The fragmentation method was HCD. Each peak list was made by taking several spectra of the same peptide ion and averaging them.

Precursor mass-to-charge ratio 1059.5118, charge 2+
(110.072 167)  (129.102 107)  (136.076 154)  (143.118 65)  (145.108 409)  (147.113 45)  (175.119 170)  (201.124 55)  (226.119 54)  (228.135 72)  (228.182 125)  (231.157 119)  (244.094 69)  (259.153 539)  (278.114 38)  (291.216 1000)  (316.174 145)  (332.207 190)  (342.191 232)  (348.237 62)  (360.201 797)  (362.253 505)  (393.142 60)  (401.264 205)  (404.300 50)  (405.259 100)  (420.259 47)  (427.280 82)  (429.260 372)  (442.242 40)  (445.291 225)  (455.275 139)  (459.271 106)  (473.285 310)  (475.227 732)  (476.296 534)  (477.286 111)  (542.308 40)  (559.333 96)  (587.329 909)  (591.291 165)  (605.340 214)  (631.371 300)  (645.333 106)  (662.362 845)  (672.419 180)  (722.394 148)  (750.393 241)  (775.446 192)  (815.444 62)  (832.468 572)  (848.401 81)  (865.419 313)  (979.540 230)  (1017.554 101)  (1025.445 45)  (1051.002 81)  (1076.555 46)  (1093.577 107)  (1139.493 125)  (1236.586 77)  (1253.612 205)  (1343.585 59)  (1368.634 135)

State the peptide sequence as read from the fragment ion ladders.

With a charge of 2+, the precursor at m/z 1059.5118 amounts to 2117.009 Da as a neutral molecule.

y ions read from the C-terminal end; the starting point is water plus a proton (19.018):
y1 291.216: +272.198 = K(+144.10)
y2 362.253: +71.037 = A
y3 476.296: +114.043 = N
y4 605.340: +129.044 = E
y5 662.362: +57.022 = G
y6 775.446: +113.084 = L/I
y7 832.468: +57.022 = G
y8 979.540: +147.072 = F
y9 1093.577: +114.037 = N
y ion 1253.612: +160.035 = a gap that fits C + G (order open)
y ion 1368.634: +115.022 = D
Delta (MH+ - last y): 749.38 = residues left unassigned

In the b series, reading runs from the N-terminus and begins at a proton (1.007):
b1 259.153: +258.146 = N with the terminal +144.10
b2 360.201: +101.048 = T
b3 473.285: +113.084 = L/I
b4 587.329: +114.044 = N
b5 750.393: +163.064 = Y
b6 865.419: +115.026 = D
b ion 1025.445: +160.026 = a gap that fits C + G (order open)
b ion 1139.493: +114.048 = N
b ion 1343.585: +204.092 = a gap that fits F + G (order open)

These singly charged ions give only part of the sequence: (+144.10)-NTLNYD[gap 160.026]NFGLGENAK(+144.10). Each L may be isoleucine.

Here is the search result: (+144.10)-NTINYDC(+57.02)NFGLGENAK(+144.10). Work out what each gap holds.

160.026: C(+57.02), 160.031 by calculation
Whole peptide: calculated 2117.009 Da, measured 2117.009.

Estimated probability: 0.99
Peak labels:
291.216 y1
362.253 y2
476.296 y3
605.340 y4
662.362 y5
775.446 y6
832.468 y7
979.540 y8
1093.577 y9
1253.612 y10
1368.634 y11
259.153 b1
360.201 b2
473.285 b3
587.329 b4
750.393 b5
865.419 b6
1025.445 b7
1139.493 b8
1343.585 b10
459.271 y3-17
645.333 y5-17
815.444 y7-17
1076.555 y9-17
1236.586 y10-17
342.191 b2-18
455.275 b3-18
848.401 b6-17
231.157 a1
332.207 a2
445.291 a3
559.333 a4
722.394 a5
1051.002 prec-17^2
228.135 IN internal
244.094 EN internal
278.114 NY internal
393.142 NYD internal
136.076 immonium Y
145.108 intact tag